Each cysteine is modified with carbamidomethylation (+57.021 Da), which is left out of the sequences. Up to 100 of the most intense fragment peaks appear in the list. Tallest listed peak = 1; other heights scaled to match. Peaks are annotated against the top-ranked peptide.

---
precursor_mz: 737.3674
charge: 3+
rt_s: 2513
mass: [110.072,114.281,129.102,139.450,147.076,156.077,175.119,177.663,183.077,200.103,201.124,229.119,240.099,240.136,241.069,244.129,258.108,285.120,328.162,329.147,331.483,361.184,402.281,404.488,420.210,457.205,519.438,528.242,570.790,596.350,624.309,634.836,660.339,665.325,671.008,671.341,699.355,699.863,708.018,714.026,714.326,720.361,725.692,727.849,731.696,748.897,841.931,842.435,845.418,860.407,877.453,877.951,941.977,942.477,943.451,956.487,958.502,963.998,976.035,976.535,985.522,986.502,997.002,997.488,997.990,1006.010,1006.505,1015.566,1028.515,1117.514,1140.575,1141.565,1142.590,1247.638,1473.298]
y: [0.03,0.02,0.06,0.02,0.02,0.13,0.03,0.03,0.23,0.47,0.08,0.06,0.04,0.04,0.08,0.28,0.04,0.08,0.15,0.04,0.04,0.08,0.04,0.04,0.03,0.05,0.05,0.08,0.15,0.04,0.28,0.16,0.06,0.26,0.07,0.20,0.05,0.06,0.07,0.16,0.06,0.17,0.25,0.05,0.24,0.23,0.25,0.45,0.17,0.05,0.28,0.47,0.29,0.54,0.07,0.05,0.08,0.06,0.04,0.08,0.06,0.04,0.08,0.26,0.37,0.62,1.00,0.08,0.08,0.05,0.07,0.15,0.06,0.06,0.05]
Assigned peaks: 156.08 = y1 +H, 285.12 = y2 +E, 624.31 = y5 +PLE, 956.49 = y8 +FGK, 1140.58 = y10 +PS, 570.79 = y10^2+, 634.84 = y11^2+ +K, 699.36 = y12^2+ +E, 748.90 = y13^2+ +V, 841.93 = y14^2+ +W, 877.45 = y15^2+ +A, 941.98 = y16^2+ +E, 1006.01 = y17^2+ +Q, 671.01 = y17^3+, 200.10 = b2 +AQ, 328.16 = b3 +Q, 457.21 = b4 +E, 528.24 = b5 +A, 714.33 = b6 +W, 842.44 = b15^2+, 997.00 = y17-H2O^2+, 997.49 = y17-NH3^2+, 183.08 = b2-NH3, 731.70 = precursor-NH3^3+, 201.12 = internal-VE-CO, 229.12 = internal-VE, 240.10 = internal-QE-H2O, 258.11 = internal-QE, 329.15 = internal-QEA, 110.07 = imm(H), 877.95 = y15^2+ 13C, 942.48 = y16^2+ 13C, 997.99 = y17-NH3^2+ 13C, 1006.51 = y17^2+ 13C
Leading candidate: AQQEAWVEKPSFGKPLEEH (high)
PTMs: none
Calculated mass: 2209.0804 Da
Backbone bonds with an ion: 13 of 18
Protein match: Rho GTPase-activating protein 44 (ARHGAP44, Q17R89)
Taxon: Homo sapiens
Precursor neutral mass: 2209.080 Da
Residues whose order the peaks leave open: A1-Q2, P10-S11, F12-K14, L16-E17

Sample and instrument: Species sampled: Homo sapiens. Peptide fragmentation: HCD.